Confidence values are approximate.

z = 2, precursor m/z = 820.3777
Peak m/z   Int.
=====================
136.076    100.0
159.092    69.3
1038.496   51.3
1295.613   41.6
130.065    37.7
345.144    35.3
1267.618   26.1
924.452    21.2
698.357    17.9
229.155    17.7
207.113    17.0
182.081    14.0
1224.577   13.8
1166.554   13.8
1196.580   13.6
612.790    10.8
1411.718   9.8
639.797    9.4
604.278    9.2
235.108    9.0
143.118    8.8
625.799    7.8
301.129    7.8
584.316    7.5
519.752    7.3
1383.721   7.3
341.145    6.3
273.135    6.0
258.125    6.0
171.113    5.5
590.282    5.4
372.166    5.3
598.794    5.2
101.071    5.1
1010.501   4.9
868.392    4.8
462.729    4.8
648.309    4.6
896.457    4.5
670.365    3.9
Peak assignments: 101.071 imm. Q | 136.076 imm. Y | 143.118 a2 | 159.092 imm. W | 171.113 b2 | 182.081 y1 | 207.113 int(AY-CO) | 235.108 int(AY) | 258.125 int(WA) | 273.135 int(NW-CO) | 301.129 int(NW) | 341.145 int(NPE) | 345.144 y2 | 372.166 int(NWA) | 462.729 b8 2+ | 519.752 b9 2+ | 584.316 b5 | 604.278 b10-NH3 2+ | 612.790 b10 2+ | 639.797 b11-NH3 2+ | 648.309 b11 2+ | 670.365 a6 | 698.357 b6 | 896.457 a8 | 924.452 b8 | 1010.501 a9 | 1038.496 b9 | 1196.580 a10 | 1224.577 b10 | 1267.618 a11 | 1295.613 b11
Matches:
#1 GLQERNPENWAYY [high, 99%]
Modifications: none; Calculated monoisotopic mass: 1638.7427 Da; Source protein: N-alpha-acetyltransferase 15, NatA auxiliary subunit (NAA15, Q9BXJ9); Organism: Homo sapiens; Residues the ladder does not order: G1-L2, Q3-R5, P7-E8

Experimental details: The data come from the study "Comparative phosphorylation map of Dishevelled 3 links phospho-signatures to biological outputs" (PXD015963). Taxonomy: Homo sapiens. Recorded for this sample: strain: HEK293T; material: cells, anti-FLAG immunoprecipitate (DVL3 gel band); genotype: FLAG-DVL3 overexpression; treatment: PLK1 co-expression; extract: unenriched digest. Proteolytic enzyme: trypsin. Setup: LTQ Orbitrap Elite, HCD.